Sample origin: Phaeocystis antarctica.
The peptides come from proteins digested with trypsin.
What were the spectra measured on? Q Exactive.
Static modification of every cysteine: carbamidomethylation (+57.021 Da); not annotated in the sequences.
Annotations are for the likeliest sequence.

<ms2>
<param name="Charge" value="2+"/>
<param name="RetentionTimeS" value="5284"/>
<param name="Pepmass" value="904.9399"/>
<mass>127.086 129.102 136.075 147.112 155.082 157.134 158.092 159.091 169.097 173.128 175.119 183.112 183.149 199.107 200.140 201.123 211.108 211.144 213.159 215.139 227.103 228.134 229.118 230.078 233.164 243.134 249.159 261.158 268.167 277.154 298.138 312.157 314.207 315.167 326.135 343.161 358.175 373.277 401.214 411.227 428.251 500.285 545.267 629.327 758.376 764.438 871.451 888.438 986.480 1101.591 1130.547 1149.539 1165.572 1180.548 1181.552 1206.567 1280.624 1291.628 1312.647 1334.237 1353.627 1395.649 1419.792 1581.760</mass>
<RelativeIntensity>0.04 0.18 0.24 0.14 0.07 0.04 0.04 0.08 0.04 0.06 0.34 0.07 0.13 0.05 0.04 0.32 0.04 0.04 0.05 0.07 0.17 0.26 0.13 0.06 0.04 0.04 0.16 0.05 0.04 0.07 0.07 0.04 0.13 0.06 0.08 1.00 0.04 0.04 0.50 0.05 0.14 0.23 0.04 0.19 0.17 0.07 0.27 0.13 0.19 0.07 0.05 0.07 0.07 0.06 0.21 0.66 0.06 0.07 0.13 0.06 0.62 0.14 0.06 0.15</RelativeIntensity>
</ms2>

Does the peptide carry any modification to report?
No.

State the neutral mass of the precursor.
1807.865 Da, calculated as (m/z − 1.00728) × 2.

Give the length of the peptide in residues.
Length: 15 residues.

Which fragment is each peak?
* 175.12 = y1
* 401.21 = y3
* 500.29 = y4
* 629.33 = y5
* 758.38 = y6
* 871.45 = y7
* 986.48 = y8
* 1149.54 = y9
* 1206.57 = y10
* 1353.63 = y11
* 1581.76 = y13
* 228.13 = b2
* 343.16 = b3
* 1180.55 = b10
* 158.09 = y1-NH3
* 211.11 = b2-NH3
* 326.14 = b3-NH3
* 200.14 = a2
* 315.17 = a3
* 199.11 = int PE-CO
* 201.12 = int DL-CO
* 215.14 = int LE-CO
* 227.10 = int PE
* 229.12 = int DL
* 230.08 = int ND
* 233.16 = int LF-CO
* 243.13 = int LE
* 261.16 = int LF
* 136.08 = imm(Y)

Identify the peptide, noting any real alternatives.
  LNDLFGYDLEEVPER (0.99)

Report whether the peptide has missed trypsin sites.
None.

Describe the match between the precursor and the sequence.
The theoretical value, m/z 904.9387, yields a relative error of +1.3 ppm.

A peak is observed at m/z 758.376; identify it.
The annotation at m/z 758.376 is y6, which stands for the last 6 residues (EEVPER), charge 1+.

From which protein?
1-deoxy-D-xylulose-5-phosphate synthase (PANT1444_LOCUS1843, A0A7S0HD10), residues 545 to 559.